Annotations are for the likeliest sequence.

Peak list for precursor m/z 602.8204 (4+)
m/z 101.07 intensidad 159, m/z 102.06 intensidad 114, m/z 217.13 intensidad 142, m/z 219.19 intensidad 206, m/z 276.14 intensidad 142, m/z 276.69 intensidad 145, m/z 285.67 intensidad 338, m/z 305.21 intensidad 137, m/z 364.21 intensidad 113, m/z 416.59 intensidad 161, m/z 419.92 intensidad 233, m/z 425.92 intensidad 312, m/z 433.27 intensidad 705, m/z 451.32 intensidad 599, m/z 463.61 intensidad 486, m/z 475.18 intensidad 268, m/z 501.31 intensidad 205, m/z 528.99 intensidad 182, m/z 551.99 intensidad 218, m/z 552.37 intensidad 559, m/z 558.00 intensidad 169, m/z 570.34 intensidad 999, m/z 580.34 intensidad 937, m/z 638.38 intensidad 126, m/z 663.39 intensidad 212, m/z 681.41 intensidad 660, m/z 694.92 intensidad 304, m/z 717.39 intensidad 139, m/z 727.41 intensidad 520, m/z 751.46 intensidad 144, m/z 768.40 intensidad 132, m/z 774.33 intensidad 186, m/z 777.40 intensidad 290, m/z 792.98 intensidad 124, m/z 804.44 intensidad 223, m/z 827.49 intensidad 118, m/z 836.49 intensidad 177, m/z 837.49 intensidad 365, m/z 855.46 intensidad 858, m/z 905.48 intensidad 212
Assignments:
| m/z | ion |
|---|---|
| 101.07 | imm. Q |
| 102.06 | imm. E |
| 276.14 | int FQ |
| 276.69 | y2^2+ |
| 305.21 | whole tag |
| 433.27 | b1 |
| 451.32 | y1 |
| 475.18 | int PFDD |
| 552.37 | y2 |
| 580.34 | b2 |
| 663.39 | y3-18 |
| 681.41 | y3 |
| 727.41 | b3 |
| 768.40 | y11-18^2+ |
| 777.40 | y11^2+ |
| 837.49 | y5 |
| 855.46 | b4 |
Shortlist: {"(itraq8)-QFFQPFDDELGVETK(itraq8)": "very strong"}
Mods: an iTRAQ 8-plex tag on the N-terminus and an iTRAQ 8-plex tag on K15; Chemical formula: C97[13C]14H166N24[15N]2O33; Calculated mass: 2407.2521 Da; Precursor error: +0.2 ppm; Matched intensity: 55%; Backbone bonds with an ion: 8 of 14; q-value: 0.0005; Observed mass: 2407.252 Da; Order taken from the database: P5-L10, G11-V12

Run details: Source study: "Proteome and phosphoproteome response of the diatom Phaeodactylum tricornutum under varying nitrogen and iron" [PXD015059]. The analysed material came from Phaeodactylum tricornutum. Sample conditions: material: cells. Proteins were subjected to digestion with trypsin. Analysis was carried out on LTQ Orbitrap Velos.